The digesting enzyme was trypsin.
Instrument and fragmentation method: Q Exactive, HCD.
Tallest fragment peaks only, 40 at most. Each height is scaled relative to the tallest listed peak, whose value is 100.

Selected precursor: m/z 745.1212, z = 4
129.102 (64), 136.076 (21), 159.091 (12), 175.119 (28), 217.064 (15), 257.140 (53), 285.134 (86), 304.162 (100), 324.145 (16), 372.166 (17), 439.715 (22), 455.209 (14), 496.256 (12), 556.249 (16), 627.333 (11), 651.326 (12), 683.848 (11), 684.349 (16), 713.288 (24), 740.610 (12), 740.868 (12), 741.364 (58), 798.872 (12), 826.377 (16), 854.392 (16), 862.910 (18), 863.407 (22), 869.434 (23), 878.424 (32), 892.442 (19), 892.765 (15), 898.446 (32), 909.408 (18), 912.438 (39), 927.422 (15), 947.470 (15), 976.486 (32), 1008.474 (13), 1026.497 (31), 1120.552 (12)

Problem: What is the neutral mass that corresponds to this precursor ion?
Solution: It comes to 2976.456 Da, via (m/z − 1.00728) × 4.

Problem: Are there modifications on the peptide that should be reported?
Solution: Yes (deamidation on N23).

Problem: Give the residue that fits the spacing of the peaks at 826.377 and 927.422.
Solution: Measured gap 101.045 versus residue mass 101.048: a match to threonine (T).

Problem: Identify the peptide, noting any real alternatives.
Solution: HFSPEDLTVKVQDDFVEIHGKHN[Deamidated]ER
Estimated confidence: high
Could also be: none close

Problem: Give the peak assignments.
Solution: 175.119: y1 +R | 304.162: y2 +E | 556.249: y4 +HN[Deamidated] | 684.349: y5 +K | 741.364: y6 +G | 878.424: y7 +H | 439.715: y7++ | 496.256: y8++ +I | 1120.552: y9 +E | 683.848: y11++ +FV | 798.872: y13++ +DD | 862.910: y14++ +Q | 912.438: y15++ +V | 976.486: y16++ +K | 651.326: y16+++ | 869.434: y22+++ | 898.446: y23+++ +S | 947.470: y24+++ +F | 285.134: b2 +HF | 372.166: b3 +S | 713.288: b6 +PED | 826.377: b7 +L | 927.422: b8 +T | 1026.497: b9 +V | 627.333: b11++ +KV | 854.392: y14-NH3++ | 909.408: b8-H2O | 455.209: b8-H2O++ | 1008.474: b9-H2O | 257.140: a2 | 740.610: prec-H2O++++ | 740.868: prec-NH3++++ | 863.407: y14++ isotope